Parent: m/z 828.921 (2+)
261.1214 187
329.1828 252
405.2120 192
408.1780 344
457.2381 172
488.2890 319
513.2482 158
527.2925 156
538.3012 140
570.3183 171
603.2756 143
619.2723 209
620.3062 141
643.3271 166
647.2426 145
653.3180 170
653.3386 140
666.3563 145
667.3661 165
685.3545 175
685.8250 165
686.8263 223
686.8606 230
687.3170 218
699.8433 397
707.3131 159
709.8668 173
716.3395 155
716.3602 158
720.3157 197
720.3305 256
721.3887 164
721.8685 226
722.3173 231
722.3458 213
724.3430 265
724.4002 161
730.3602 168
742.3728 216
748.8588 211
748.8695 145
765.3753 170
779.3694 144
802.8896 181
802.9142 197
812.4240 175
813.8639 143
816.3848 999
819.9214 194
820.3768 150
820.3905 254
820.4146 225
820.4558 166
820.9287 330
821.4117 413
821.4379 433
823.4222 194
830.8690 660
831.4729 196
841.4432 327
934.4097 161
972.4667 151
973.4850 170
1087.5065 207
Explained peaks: 329.18 -> b4; 457.24 -> b6; 570.32 -> b7; 685.35 -> b8; 742.37 -> b9; 816.38 -> y6; 819.92 -> precursor-H2O 2+; 820.39 -> precursor-NH3 2+; 823.42 -> b10-H2O; 841.44 -> b10; 972.47 -> y8; 1087.51 -> y9
Putative peptide: GSALGALN(deam)GVPQWEEK (confidence 0.55); alternatively none of these (confidence 0.45)
Measured neutral mass: 1655.827 Da

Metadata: The sample was prepared from Phocaeicola dorei CL02T00C15. Biofilms in SAB+ medium under anaerobic conditions; tryptic digestion; label-free nanoLC (C18 PepSep) coupled to timsTOF Pro in DDA-PASEF mode. The proteins had been digested by trypsin. For these measurements the instrument was timsTOF Pro.